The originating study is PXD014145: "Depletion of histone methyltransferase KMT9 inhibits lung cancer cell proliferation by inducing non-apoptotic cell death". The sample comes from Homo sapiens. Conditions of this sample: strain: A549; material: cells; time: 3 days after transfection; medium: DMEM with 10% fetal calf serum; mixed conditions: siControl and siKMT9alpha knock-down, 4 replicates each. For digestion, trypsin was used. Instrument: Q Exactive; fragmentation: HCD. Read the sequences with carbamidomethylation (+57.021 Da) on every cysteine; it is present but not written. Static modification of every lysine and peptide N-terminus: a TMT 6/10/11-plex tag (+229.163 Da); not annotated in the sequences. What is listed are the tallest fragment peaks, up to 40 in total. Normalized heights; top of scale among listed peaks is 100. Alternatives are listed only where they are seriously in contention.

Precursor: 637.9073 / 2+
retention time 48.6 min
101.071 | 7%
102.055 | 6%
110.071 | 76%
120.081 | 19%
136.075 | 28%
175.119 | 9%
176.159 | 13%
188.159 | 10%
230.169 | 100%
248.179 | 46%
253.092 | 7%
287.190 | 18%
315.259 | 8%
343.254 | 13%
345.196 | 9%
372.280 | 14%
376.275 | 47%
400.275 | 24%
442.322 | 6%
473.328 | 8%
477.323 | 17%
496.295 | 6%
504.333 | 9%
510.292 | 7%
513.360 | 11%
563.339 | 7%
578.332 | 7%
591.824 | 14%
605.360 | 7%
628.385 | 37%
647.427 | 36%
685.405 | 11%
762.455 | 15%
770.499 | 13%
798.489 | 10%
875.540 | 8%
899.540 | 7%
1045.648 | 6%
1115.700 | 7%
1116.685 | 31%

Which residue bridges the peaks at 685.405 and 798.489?
Between the peaks lies a gap of 113.084, matching leucine or isoleucine (L/I), for which the residue mass is 113.084.

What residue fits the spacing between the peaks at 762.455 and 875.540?
A gap of 113.085 fits leucine or isoleucine (L/I), residue mass 113.084.

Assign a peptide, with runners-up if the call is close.
GLIDGLTK (99%)

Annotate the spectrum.
| m/z | ion |
|---|---|
| 230.169 | tag ion |
| 376.275 | y1+ |
| 628.385 | b4+ |
| 647.427 | y4+ |
| 400.275 | b2+ |
| 287.190 | b1+ |
| 477.323 | y2+ |
| 762.455 | y5+ |
| 372.280 | a2+ |
| 770.499 | a6+ |
| 513.360 | b3+ |
| 685.405 | b5+ |
| 798.489 | b6+ |
| 875.540 | y6+ |
| 899.540 | b7+ |